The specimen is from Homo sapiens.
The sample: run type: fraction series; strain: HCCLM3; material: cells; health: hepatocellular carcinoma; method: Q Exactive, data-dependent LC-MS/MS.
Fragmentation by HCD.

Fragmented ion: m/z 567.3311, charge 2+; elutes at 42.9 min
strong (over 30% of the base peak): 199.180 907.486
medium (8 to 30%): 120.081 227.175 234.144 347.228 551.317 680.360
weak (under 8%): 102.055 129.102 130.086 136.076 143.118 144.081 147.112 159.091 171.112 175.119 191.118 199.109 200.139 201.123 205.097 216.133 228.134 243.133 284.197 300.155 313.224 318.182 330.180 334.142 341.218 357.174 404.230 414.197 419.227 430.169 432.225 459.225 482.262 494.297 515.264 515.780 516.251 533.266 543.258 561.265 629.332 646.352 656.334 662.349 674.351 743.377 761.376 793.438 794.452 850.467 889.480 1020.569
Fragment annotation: 147.11 y1 | 234.14 y2 | 347.23 y3 | 494.30 y4 | 551.32 y5 | 680.36 y6 | 793.44 y7 | 850.47 y8 | 907.49 y9 | 1020.57 y10 | 227.18 b2 | 284.20 b3 | 341.22 b4 | 129.10 y1-H2O | 130.09 y1-NH3 | 216.13 y2-H2O | 662.35 y6-H2O | 889.48 y9-H2O | 199.18 a2 | 313.22 a4 | 143.12 int(IG-CO) | 171.11 int(IG) | 201.12 int(LS) | 205.10 int(GF) | 228.13 int(IGG) | 243.13 int(LE) | 300.16 int(GLE) | 318.18 int(GFL) | 334.14 int(EGF) | 357.17 int(GGLE) | 102.06 imm. E | 120.08 imm. F
Proposed sequence: LIGGLEGFLSK
Chance of being right: 0.99
Other candidates: none close
Modifications: none | Share of listed intensity explained: 81% | From protein: Pentatricopeptide repeat-containing protein 1, mitochondrial (PTCD1, O75127) | Location: 467-477 | Organism: Homo sapiens | Order taken from the database: none